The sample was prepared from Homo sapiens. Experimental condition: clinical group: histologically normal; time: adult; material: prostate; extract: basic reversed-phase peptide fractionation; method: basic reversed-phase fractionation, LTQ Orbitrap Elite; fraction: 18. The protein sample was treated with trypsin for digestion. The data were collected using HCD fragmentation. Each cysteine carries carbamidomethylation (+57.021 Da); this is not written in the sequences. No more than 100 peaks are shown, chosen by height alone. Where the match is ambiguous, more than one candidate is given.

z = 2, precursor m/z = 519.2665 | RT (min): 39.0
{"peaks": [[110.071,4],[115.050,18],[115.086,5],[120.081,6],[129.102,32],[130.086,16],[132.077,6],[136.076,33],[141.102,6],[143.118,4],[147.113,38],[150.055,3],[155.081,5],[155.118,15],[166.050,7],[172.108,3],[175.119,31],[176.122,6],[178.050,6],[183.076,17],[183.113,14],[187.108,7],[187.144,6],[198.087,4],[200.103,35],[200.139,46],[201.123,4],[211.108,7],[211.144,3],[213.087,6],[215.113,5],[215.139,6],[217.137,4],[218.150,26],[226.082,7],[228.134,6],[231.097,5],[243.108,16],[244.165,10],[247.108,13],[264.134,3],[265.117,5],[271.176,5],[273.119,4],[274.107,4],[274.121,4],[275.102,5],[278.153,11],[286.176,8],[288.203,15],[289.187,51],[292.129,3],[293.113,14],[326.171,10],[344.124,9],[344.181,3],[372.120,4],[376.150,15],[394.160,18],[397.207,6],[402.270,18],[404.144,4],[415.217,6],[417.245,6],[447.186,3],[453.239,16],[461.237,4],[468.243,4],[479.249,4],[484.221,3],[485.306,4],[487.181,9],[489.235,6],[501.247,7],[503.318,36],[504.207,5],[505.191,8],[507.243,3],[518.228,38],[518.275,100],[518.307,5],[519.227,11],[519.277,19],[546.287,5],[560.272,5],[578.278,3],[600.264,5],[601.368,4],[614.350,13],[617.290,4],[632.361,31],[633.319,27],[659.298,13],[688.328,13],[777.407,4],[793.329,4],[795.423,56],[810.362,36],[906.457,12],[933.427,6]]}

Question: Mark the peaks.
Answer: 147.113 y1, 218.150 y2, 289.187 y3, 402.270 y4, 503.318 y5, 632.361 y6, 795.423 y7, 115.050 b1, 243.108 b2, 129.102 y1-H2O, 130.086 y1-NH3, 200.139 y2-H2O, 201.123 y2-NH3, 271.176 y3-H2O, 485.306 y5-H2O, 614.350 y6-H2O, 777.407 y7-H2O, 906.457 y8-NH3, 453.239 y8-H2O++, 226.082 b2-NH3, 215.113 a2, 286.176 int. TIA, 326.171 int. ETI-H2O, 344.181 int. ETI, 376.150 int. YET-H2O, 394.160 int. YET, 415.217 int. ETIA, 507.243 int. YETI, 136.076 imm. Y

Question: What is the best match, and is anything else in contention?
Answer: [+43.0058]-AQYETIAAK
How sure: 99%
Runners-up: nothing close

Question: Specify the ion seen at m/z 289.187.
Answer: m/z 289.187 corresponds to y3, i.e. the last 3 residues (AAK), charge 1+.

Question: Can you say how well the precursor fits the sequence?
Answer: The computed m/z is 519.2667; the error is therefore -0.5 ppm.

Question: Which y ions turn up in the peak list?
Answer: y1, y2, y3, y4, y5, y6 and y7.